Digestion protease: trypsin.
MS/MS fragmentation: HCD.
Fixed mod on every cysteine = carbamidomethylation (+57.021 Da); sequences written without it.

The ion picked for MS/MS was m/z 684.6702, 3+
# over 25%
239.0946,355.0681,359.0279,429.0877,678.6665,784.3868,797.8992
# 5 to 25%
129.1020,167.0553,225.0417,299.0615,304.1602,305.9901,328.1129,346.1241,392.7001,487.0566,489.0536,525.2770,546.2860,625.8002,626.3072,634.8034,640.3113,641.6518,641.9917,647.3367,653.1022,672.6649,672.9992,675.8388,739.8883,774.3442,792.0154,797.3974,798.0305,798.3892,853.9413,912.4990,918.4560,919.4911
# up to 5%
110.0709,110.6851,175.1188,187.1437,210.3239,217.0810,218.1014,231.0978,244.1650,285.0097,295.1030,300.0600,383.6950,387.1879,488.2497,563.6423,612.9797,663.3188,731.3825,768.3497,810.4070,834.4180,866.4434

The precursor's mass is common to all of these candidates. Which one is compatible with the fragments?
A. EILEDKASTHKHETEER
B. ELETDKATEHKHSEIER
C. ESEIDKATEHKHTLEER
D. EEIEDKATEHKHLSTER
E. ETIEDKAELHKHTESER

Option C.

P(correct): 99%
Labelled peaks: 110.0709 = Imm-H, 175.1188 = y(1), 217.0810 = b(2), 304.1602 = y(2), 328.1129 = b(3)-18, 346.1241 = b(3), 383.6950 = y(6)-18^2, 387.1879 = b(7)^2, 392.7001 = y(6)^2, 525.2770 = y(8)^2, 546.2860 = y(4), 625.8002 = b(11)-18^2, 626.3072 = b(11)-18^2 13C, 634.8034 = b(11)^2, 640.3113 = y(10)^2, 641.6518 = y(16)^3, 641.9917 = y(16)^3 13C, 647.3367 = y(5), 675.8388 = y(11)^2, 678.6665 = precursor-18^3, 731.3825 = y(12)-17^2, 739.8883 = y(12)^2, 784.3868 = y(6), 797.3974 = y(13)^2, 797.8992 = y(13)^2 13C, 810.4070 = b(14)^2, 853.9413 = y(14)^2, 912.4990 = y(7), 918.4560 = y(15)^2